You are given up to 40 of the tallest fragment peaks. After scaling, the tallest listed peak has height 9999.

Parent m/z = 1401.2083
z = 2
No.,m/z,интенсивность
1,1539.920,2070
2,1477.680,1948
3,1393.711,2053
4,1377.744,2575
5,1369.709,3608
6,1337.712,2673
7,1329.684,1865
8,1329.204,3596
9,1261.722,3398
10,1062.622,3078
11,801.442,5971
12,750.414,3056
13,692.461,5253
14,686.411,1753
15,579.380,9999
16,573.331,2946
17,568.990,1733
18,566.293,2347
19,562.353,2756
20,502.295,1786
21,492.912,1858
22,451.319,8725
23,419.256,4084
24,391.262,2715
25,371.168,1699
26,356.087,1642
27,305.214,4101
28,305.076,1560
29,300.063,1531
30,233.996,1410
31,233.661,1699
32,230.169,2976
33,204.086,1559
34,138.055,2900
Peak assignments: 451.319 (y1+) | 579.380 (y2+) | 692.461 (y3+) | 1062.622 (y6+) | 1261.722 (y8+) | 419.256 (b1+) | 566.293 (b2+) | 750.414 (b4+) | 562.353 (y2-NH3+) | 502.295 (b2-CH4SO+) | 573.331 (b3-CH4SO+) | 686.411 (b4-CH4SO+) | 801.442 (b5-CH4SO+) | 391.262 (a1+) | 371.168 (internal QNQ) | 305.214 (whole tag)
Best candidate: [+304.2071]-NM[+15.9949]ALDM[+15.9949]GNEIDAQNQQIQK[+304.2071]
Match confidence: probable, 90%
Monoisotopic mass: 2800.3981 Da
Mass error: +1.4 ppm
Matched intensity: 62%
Bonds covered: 8 of 18
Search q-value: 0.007
Taxon: Mus musculus
Precursor neutral mass: 2800.402 Da
Residues whose order the peaks leave open: A3-L4, D5-D11, A12-Q13, N14-Q16

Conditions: Species of origin: Mus musculus. Conditions of this sample: strain: C57BL/6J; genotype: wild type; mixed in run: ages 6, 15, 24 and 30 months. Cleavage enzyme: trypsin. MS/MS acquired on Orbitrap Fusion Lumos.